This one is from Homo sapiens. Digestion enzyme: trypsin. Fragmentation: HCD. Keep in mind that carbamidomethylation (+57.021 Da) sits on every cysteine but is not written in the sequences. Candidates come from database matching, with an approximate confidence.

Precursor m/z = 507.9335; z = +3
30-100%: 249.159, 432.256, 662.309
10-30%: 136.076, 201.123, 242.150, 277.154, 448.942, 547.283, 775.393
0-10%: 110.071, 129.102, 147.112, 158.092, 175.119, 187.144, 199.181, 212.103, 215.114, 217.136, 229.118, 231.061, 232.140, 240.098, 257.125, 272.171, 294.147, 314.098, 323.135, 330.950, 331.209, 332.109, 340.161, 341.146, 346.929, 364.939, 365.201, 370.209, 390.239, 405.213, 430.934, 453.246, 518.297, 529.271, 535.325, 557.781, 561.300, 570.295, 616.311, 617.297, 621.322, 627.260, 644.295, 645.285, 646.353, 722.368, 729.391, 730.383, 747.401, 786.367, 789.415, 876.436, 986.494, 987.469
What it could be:
1. LYLQQTLN[+0.9840]DTVGR (prob. 99%)
Intensity explained: 75%
Cleavages seen: 11 of 12
Observed mass: 1520.779 Da
Order taken from the database: L1-Y2
Fragment assignments:
175.12: y1
232.14: y2
331.21: y3
432.26: y4
547.28: y5
662.31: y6
775.39: y7
876.44: y8
277.15: b2
390.24: b3
518.30: b4
646.35: b5
747.40: b6
158.09: y1-NH3
215.11: y2-NH3
529.27: y5-H2O
644.30: y6-H2O
645.29: y6-NH3
986.49: y9-H2O
987.47: y9-NH3
557.78: y10-H2O++
729.39: b6-H2O
730.38: b6-NH3
249.16: a2
201.12: TV internal
229.12: LN[+0.9840] internal
231.06: N[+0.9840]D internal
242.15: LQ internal
257.13: QQ internal
314.10: N[+0.9840]DT-H2O internal
332.11: N[+0.9840]DT internal
370.21: LQQ internal
405.21: YLQ internal
136.08: imm. Y